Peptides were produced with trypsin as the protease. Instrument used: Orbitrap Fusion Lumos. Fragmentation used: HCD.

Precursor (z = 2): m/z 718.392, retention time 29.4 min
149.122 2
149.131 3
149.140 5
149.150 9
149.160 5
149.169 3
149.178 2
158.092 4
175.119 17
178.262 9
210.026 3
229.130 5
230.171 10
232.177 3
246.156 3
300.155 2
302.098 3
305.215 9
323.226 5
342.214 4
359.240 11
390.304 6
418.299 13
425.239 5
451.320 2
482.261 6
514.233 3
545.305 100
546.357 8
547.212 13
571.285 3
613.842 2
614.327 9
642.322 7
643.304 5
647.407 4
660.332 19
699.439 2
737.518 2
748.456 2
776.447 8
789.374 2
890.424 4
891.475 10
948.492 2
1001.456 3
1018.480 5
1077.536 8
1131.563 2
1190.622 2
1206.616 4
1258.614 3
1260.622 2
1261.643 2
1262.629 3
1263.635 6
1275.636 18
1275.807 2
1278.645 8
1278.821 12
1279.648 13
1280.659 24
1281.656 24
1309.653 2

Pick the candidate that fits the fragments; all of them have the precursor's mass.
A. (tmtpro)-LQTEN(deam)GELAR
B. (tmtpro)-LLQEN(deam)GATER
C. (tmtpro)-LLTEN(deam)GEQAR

A.

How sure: near certain, 99%
Peak identities:
y_1-NH3	158.092
y_1	175.119
y_2-NH3	229.130
y_2	246.156
int(GEL)	300.155
int(EN(deam)G)	302.098
intact tag	305.215
y_3-NH3	342.214
y_3	359.240
a_1	390.304
b_1	418.299
y_5	545.305
b_2	546.357
y_6-H2O	642.322
y_6-NH3	643.304
b_3	647.407
y_6	660.332
a_4	748.456
b_4	776.447
y_7	789.374
y_8	890.424
b_5	891.475
b_6	948.492
y_9-NH3	1001.456
y_9	1018.480
b_7	1077.536
b_8	1190.622